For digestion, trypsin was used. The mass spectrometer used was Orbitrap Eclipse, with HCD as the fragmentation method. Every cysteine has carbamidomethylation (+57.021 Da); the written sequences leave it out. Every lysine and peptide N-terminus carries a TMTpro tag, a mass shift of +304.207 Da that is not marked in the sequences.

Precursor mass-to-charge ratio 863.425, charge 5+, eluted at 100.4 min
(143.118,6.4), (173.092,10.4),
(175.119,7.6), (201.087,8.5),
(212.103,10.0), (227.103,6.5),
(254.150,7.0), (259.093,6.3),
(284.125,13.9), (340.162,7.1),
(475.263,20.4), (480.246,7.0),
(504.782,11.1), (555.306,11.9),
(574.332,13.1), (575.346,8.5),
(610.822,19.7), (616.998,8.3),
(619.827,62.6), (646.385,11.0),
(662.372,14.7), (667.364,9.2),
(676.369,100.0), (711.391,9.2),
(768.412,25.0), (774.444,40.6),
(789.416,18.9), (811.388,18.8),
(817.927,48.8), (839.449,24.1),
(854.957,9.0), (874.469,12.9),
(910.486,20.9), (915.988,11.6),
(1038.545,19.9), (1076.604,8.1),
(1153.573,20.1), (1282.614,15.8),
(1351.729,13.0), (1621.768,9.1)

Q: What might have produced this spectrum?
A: QAAAQPHTEIPEGITAEEAGIGDTPNQEDQAAGHVTQAR, probability 98%

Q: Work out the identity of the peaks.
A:
mz,ion
175.119,y1
475.263,y4
574.332,y5
711.391,y6
768.412,y7
839.449,y8
910.486,y9
1038.545,y10
1153.573,y11
1282.614,y12
1621.768,y15
811.388,y15²⁺
575.346,b3
646.385,b4
774.444,b5
504.782,b7²⁺
555.306,b8²⁺
619.827,b9²⁺
1351.729,b10
676.369,b10²⁺
789.416,b12²⁺
817.927,b13²⁺
874.469,b14²⁺
610.822,b9-H2O²⁺
667.364,b10-H2O²⁺
915.988,b15-H2O²⁺
173.092,internal-TA
201.087,internal-AE
212.103,internal-PN
227.103,internal-PE
259.093,internal-EE
284.125,internal-PEG
340.162,internal-PNQ

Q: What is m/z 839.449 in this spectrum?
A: The peak at m/z 839.449 belongs to y8, i.e. the last 8 residues (AGHVTQAR), charge 1+.